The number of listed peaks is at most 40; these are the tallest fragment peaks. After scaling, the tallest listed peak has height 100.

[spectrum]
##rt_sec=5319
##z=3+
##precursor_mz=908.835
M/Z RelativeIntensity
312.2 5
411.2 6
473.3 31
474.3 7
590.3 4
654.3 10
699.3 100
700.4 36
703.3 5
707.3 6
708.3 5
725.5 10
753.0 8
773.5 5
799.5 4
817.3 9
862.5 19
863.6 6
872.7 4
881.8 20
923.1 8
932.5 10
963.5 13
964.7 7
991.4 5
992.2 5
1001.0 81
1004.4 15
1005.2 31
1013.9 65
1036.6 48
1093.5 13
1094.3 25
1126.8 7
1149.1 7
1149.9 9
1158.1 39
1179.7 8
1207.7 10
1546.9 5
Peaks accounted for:
473.3	y_2
699.3	y_4
862.5	y_5
963.5	y_6
773.5	y_11 2+
1001.0	y_13 2+
1093.5	y_15 2+
1158.1	y_16 2+
312.2	b_3
411.2	b_4
654.3	b_6
725.5	b_7
1179.7	b_9
590.3	b_9 2+
703.3	b_11 2+
753.0	b_12 2+
817.3	b_13 2+
881.8	b_14 2+
1013.9	b_16 2+
1126.8	b_18 2+
707.3	b_7-H2O
872.7	b_14-H2O 2+
923.1	b_15-H2O 2+
1004.4	b_16-H2O 2+
474.3	y_2 13C
700.4	y_4 13C
863.6	y_5 13C
964.7	y_6 13C
Leading candidate: TPLVQDAPK(tmt)PEVQETYPEPK(tmt) (confidence 99%)
Modified residues: a TMT 6/10/11-plex tag on K9 and a TMT 6/10/11-plex tag on K20
Calculated monoisotopic mass: 2723.4787 Da
Intensity explained: 77%
Source protein: NAD(P) transhydrogenase, mitochondrial (PAPYR_8461, B0F474)
Residues: 515-534
Organism: Paratrimastix pyriformis
Stretches of unproven order: T1-L3, P8-K9, P10-E11, P17-E18, P19-K20

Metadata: The sample was obtained from Paratrimastix pyriformis. Recorded for this sample: material: cells; tmt channels: differential centrifugation subcellular fractions (LOPIT). The protease used was trypsin. Spectra were acquired by CID fragmentation; the instrument was Orbitrap Fusion. MS2 resolution: low (0.5 m/z tolerance).